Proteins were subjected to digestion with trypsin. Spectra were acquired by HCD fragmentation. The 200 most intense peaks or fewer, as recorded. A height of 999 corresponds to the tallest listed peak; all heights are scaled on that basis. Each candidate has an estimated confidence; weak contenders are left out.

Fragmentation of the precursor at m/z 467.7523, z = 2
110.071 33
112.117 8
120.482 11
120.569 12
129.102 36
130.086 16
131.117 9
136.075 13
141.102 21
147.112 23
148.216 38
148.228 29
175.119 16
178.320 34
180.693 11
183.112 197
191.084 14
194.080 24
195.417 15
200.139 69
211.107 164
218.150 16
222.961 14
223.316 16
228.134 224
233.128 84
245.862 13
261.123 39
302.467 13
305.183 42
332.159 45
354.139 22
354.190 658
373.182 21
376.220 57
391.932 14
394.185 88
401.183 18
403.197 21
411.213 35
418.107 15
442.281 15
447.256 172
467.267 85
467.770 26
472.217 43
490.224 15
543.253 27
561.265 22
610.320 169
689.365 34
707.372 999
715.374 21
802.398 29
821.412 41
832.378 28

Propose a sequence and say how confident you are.
- LNPYAASAK: confident

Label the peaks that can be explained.
y1-H2O (129.10) | y1-NH3 (130.09) | Imm-Y (136.08) | y1 (147.11) | a2 (200.14) | b2-NH3 (211.11) | y2 (218.15) | b2 (228.13) | int. PY-CO (233.13) | int. PY (261.12) | y3 (305.18) | int. PYA (332.16) | y7++ (354.19) | y4 (376.22) | int. PYAA (403.20) | y8++ (411.21) | y5 (447.26) | int. PYAASA (561.27) | y6 (610.32) | y7-H2O (689.37) | y7 (707.37) | y8 (821.41)

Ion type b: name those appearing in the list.
b2.